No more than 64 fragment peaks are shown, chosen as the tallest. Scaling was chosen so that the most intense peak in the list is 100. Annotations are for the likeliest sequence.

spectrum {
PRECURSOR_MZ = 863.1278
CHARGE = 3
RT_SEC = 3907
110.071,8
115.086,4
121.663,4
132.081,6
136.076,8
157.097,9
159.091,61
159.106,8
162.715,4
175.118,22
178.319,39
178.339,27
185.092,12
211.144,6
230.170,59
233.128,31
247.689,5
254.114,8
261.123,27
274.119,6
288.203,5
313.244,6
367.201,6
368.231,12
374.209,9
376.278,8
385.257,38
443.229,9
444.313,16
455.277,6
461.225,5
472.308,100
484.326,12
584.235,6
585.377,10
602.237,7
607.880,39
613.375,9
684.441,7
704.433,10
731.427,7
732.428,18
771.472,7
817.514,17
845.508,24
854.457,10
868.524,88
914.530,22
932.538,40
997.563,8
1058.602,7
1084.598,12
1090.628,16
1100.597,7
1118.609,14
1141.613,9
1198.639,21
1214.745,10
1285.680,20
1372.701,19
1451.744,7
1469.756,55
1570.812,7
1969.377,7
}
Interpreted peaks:
136.076: Imm-Y
157.097: PS-CO internal
159.091: Imm-W
175.118: y_1
185.092: PS internal
211.144: PL internal
230.170: cleaved tag
233.128: PY-CO internal
261.123: PY internal
274.119: SW internal
288.203: y_2
368.231: y_3-NH3
374.209: PYI internal
385.257: y_3
444.313: a_2
455.277: b_2-NH3
472.308: b_2
484.326: y_4
585.377: y_5
684.441: y_6
704.433: a_4
732.428: b_4
771.472: y_7
817.514: a_5
845.508: b_5
868.524: y_8
914.530: b_6-H2O
932.538: b_6
997.563: y_9
1084.598: y_10
1090.628: a_7
1100.597: b_7-H2O
1118.609: b_7
1141.613: y_11
1198.639: y_12
1285.680: y_13
1372.701: y_14
1451.744: y_15-H2O
1469.756: y_15
Peptide: NK(+229.16)PYISWPSSGGSEPSVTVPLR (high, 99%)
Mods: a TMT 6/10/11-plex tag on K2; Theoretical neutral mass: 2586.3645 Da; Error: -1.1 ppm; Bond coverage: 19 of 21; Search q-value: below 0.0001; Taxon: Homo sapiens; Measured neutral mass: 2586.362 Da

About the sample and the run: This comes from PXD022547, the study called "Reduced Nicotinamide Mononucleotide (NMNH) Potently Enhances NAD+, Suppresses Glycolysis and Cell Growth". Sample: Homo sapiens. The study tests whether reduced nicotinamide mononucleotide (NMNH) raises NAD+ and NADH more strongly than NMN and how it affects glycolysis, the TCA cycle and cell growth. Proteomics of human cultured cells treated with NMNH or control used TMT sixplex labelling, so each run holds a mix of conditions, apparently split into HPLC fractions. Conditions of this sample: material: cultured cells. The proteins had been digested by trypsin. Note that the data were acquired on Orbitrap Fusion Lumos with HCD fragmentation.